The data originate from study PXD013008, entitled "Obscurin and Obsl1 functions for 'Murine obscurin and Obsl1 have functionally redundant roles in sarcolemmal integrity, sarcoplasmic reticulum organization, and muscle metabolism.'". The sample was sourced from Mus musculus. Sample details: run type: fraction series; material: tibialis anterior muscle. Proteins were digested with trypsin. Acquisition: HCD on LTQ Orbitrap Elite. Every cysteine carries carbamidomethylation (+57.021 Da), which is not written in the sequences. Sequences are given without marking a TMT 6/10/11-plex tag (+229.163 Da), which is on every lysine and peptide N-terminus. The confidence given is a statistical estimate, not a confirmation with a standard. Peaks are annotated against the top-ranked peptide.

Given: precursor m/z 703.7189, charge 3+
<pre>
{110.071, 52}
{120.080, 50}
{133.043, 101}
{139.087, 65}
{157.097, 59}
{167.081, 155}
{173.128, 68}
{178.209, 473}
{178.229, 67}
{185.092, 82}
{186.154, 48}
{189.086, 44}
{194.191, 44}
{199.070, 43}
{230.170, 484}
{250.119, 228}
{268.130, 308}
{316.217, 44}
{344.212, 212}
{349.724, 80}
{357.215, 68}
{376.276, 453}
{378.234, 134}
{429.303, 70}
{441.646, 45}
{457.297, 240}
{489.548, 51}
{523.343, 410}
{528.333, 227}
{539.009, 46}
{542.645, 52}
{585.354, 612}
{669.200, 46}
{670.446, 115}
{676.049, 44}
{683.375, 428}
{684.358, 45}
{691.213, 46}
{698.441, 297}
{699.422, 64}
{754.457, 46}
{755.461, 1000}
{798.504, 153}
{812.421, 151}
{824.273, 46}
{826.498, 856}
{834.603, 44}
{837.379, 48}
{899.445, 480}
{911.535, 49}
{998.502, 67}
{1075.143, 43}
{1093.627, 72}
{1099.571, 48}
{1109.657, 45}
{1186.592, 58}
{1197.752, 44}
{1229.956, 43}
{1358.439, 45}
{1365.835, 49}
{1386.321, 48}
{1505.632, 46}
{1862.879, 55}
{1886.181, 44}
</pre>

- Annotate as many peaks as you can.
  [(376.276, "y1 +K"), (523.343, "y2 +F"), (683.375, "y3 +C"), (812.421, "y4 +E"), (899.445, "y5 +S"), (1099.571, "y7 +TV"), (1186.592, "y8 +S"), (344.212, "b1 +N"), (457.297, "b2 +I"), (528.333, "b3 +A"), (585.354, "b4 +G"), (698.441, "b5 +L"), (755.461, "b6 +G"), (826.498, "b7 +A"), (1093.627, "b10-H2O"), (316.217, "a1"), (429.303, "a2"), (670.446, "a5"), (798.504, "a7"), (157.097, "internal-PS-CO"), (167.081, "internal-PS-H2O"), (185.092, "internal-PS"), (189.086, "internal-ST"), (120.080, "immonium F"), (133.043, "immonium C(cam)"), (230.170, "cleaved tag")]

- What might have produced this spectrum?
  NIAGLGAPSTVSECFK (confident, 99%)